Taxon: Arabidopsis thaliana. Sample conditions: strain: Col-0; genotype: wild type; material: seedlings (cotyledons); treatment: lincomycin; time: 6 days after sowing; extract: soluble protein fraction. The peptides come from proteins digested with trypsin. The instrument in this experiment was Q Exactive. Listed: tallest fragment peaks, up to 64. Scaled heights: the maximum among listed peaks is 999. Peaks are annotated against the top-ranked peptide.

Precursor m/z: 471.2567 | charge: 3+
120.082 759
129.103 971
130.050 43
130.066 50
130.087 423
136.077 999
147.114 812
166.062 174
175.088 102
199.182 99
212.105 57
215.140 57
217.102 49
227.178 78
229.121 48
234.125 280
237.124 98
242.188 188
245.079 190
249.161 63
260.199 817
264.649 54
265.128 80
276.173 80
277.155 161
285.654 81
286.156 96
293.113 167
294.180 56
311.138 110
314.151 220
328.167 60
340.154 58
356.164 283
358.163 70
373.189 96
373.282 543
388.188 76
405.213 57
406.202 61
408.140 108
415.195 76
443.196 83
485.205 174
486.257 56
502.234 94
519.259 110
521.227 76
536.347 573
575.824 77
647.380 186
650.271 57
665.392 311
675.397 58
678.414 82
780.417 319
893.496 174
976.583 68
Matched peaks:
  120.082 imm(F)
  129.103 y1-H2O
  130.087 y1-NH3
  136.077 imm(Y)
  147.114 y1
  199.182 internal-LL-CO
  227.178 internal-LL
  229.121 internal-ID
  234.125 a2
  242.188 y2-H2O
  245.079 internal-DE
  249.161 internal-YL-CO
  260.199 y2
  276.173 internal-FK
  277.155 internal-YL
  293.113 internal-EY
  340.154 internal-EID-H2O
  358.163 internal-EID
  373.189 b3-NH3
  373.282 y3
  388.188 internal-EYL-H2O
  405.213 internal-FKE
  406.202 internal-EYL
  408.140 internal-DEY
  486.257 internal-KEID
  502.234 b4-NH3
  519.259 b4
  521.227 internal-IDEY
  536.347 y4
  575.824 y9++
  647.380 y5-H2O
  665.392 y5
  780.417 y6
  893.496 y7
Candidate sequences:
1. NFKEIDEYLLK | almost certain
PTMs: none | Precursor mass error: +6.2 ppm | Bond coverage: 8 of 10 | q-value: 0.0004 | Neutral mass: 1410.748 Da | Order not fixed by the main ion series: N1-F2, K3-E4